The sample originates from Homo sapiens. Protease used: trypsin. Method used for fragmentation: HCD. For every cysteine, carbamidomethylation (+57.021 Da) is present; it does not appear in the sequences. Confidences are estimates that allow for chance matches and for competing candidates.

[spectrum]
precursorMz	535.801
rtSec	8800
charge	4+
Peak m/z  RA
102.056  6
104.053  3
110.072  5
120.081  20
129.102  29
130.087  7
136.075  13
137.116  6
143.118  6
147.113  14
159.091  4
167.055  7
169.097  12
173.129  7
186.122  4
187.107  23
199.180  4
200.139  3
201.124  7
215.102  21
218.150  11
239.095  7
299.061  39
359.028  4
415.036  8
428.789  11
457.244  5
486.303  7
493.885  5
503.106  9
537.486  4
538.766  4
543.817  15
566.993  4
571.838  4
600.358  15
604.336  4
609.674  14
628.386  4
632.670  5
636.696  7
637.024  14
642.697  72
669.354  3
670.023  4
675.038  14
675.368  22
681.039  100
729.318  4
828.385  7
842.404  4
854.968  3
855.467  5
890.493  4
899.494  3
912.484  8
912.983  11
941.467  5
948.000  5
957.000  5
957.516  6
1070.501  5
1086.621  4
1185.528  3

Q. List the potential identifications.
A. VDVERDNLLDDLQRLKAK [near certain, 99%]

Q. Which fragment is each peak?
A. {"y17+++": 681.04, "y16+++": 642.70, "y1-H2O": 129.10, "a2": 187.11, "b2": 215.10, "y9++": 543.82, "y10++": 600.36, "y15+++": 609.67, "y1": 147.11, "y2": 218.15, "y7++": 428.79, "b7": 828.39, "y2-NH3": 201.12, "y1-NH3": 130.09, "y8++": 486.30, "imm. E": 102.06, "b8": 941.47, "y9": 1086.62, "y2-H2O": 200.14}

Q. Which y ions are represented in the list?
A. y1, y2, y7, y8, y9, y10, y15, y16 and y17.

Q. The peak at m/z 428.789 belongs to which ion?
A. The annotation at m/z 428.789 is y7++, which stands for the last 7 residues (LQRLKAK), charge 2+.

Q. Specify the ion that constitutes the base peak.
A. m/z 681.039 is labelled y17+++, which refers to the last 17 residues (DVERDNLLDDLQRLKAK), charge 3+.